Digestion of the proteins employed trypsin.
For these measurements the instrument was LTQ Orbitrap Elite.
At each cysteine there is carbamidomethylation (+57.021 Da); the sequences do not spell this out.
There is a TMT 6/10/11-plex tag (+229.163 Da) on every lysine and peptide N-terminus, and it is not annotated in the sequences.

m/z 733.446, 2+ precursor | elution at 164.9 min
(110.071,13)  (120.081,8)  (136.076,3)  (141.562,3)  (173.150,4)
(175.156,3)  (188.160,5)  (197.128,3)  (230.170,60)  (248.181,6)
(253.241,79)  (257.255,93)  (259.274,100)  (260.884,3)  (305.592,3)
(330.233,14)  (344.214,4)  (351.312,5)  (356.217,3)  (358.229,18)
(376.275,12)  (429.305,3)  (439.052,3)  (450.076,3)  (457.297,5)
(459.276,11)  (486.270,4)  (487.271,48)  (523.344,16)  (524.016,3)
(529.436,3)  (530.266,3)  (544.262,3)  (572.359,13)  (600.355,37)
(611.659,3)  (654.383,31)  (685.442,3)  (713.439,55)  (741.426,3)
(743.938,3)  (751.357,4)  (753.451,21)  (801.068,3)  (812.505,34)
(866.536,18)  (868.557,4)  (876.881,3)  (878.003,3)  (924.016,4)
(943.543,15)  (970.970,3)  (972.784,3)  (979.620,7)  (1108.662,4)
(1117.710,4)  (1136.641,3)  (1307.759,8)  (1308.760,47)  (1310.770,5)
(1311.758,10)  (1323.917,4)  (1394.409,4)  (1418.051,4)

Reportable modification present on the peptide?
Modifications to report: none.

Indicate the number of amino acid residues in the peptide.
It has 8 residues.

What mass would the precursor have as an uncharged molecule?
1464.877 Da, the result of (m/z minus 1.00728) times 2.

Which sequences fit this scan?
QEILVMFK, probability 99%

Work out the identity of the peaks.
immonium F at 120.08; whole tag at 230.17; a1 at 330.23; int EIL at 356.22; b1 at 358.23; y1 at 376.28; a2 at 459.28; b2 at 487.27; y2 at 523.34; a3 at 572.36; b3 at 600.36; y3 at 654.38; a4 at 685.44; b4 at 713.44; y4 at 753.45; b5 at 812.51; y5 at 866.54; b6 at 943.54; y6 at 979.62; y7 at 1108.66

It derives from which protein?
Annexin (MGAL_10B046740, A0A8B6HK48), residues 335 to 342.